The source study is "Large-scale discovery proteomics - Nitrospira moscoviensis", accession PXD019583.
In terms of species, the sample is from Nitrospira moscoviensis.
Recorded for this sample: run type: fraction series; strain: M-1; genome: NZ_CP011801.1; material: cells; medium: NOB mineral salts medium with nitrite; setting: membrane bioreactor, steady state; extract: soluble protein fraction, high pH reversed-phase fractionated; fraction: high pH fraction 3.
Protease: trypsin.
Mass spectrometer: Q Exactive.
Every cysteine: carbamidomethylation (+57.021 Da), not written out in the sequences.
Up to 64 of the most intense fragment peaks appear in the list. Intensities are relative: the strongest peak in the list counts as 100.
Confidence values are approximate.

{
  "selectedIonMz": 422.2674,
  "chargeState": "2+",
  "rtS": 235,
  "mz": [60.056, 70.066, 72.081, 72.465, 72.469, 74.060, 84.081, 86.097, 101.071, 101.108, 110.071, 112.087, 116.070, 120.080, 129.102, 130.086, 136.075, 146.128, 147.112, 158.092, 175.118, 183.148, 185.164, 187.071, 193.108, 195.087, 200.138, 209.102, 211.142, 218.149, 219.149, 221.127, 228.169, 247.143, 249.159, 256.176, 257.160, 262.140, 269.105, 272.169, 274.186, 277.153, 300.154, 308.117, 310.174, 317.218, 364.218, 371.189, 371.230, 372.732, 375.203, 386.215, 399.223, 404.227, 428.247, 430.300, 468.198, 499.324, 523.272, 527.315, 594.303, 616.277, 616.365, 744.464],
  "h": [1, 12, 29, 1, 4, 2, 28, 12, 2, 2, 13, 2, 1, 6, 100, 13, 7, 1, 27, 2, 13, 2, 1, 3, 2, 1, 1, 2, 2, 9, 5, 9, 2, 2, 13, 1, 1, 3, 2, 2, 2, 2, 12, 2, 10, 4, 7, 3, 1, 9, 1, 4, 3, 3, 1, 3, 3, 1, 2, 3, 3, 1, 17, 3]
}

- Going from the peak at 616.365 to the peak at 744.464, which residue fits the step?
  Peak-to-peak difference 128.099; matches lysine (K), residue mass 128.095.

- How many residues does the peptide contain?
  Peptide length = 8 residues.

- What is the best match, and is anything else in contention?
  - VKGELVAK (0.99)

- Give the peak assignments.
  y1-H2O at 129.102 | imm(V) at 72.081 | imm(K-NH3) at 84.081 | y1 at 147.112 | y6 at 616.365 | y1-NH3 at 130.086 | imm(L/I) at 86.097 | int GEL at 300.154 | y2 at 218.149 | y7^2 at 372.732 | y7-NH3^2 at 364.218 | y3 at 317.218 | int GELV at 399.223 | y7 at 744.464 | y4 at 430.300 | b5 at 527.315 | b2 at 228.169 | imm(K) at 101.108 | b2-NH3 at 211.142 | y2-H2O at 200.138 | a5 at 499.324 | int KGEL at 428.247

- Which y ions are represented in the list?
  y1, y2, y3, y4, y6 and y7.